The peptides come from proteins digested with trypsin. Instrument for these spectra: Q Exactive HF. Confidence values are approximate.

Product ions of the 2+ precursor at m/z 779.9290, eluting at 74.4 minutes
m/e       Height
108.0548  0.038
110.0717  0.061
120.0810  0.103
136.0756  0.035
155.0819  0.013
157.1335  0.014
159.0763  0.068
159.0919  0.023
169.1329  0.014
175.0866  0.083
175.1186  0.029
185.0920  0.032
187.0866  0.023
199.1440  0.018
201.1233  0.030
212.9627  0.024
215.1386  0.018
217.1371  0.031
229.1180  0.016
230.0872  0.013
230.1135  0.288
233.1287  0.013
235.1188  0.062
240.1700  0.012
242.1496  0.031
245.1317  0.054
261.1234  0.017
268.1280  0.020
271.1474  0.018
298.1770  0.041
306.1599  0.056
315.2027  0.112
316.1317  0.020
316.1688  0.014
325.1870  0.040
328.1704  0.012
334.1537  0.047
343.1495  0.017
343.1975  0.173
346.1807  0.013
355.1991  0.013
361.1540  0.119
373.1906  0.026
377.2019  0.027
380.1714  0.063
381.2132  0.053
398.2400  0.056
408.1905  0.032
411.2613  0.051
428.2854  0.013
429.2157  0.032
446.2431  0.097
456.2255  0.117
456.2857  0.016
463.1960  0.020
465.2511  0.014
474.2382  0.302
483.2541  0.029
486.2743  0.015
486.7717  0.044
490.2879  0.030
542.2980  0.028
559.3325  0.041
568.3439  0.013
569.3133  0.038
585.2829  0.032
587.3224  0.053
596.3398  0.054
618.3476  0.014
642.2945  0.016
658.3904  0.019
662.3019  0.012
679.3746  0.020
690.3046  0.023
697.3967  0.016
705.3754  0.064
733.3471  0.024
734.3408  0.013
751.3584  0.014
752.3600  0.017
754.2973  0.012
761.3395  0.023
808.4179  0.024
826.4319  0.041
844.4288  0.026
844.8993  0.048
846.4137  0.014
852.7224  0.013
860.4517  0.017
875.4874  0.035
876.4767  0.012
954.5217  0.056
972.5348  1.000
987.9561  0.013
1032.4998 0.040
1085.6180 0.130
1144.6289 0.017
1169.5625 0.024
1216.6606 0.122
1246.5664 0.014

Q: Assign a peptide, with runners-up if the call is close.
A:
  TGAIMIPGISQLTEK | firm

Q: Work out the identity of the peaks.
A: [(377.2019, "y3"), (490.2879, "y4"), (618.3476, "y5"), (705.3754, "y6"), (875.4874, "y8"), (972.5348, "y9"), (486.7717, "y9²⁺"), (1085.6180, "y10"), (1216.6606, "y11"), (159.0763, "b2"), (230.1135, "b3"), (343.1975, "b4"), (474.2382, "b5"), (587.3224, "b6"), (954.5217, "y9-H2O"), (325.1870, "b4-H2O"), (456.2255, "b5-H2O"), (569.3133, "b6-H2O"), (315.2027, "a4"), (446.2431, "a5"), (155.0819, "int(PG)"), (201.1233, "int(IS)"), (215.1386, "int(LT)"), (217.1371, "int(IM-CO)"), (242.1496, "int(QL)"), (245.1317, "int(IM)"), (316.1688, "int(AIM)"), (355.1991, "int(PGIS)"), (373.1906, "int(GAIM)"), (483.2541, "int(PGISQ)"), (596.3398, "int(PGISQL)")]
Another precursor seems to contribute: FWEVISDEHGIDPTGTYHGDSDLQLER [z=4] - y1 175.1186, b2 334.1537, b3 463.1960, y5 658.3904, y7 860.4517, y9 1032.4998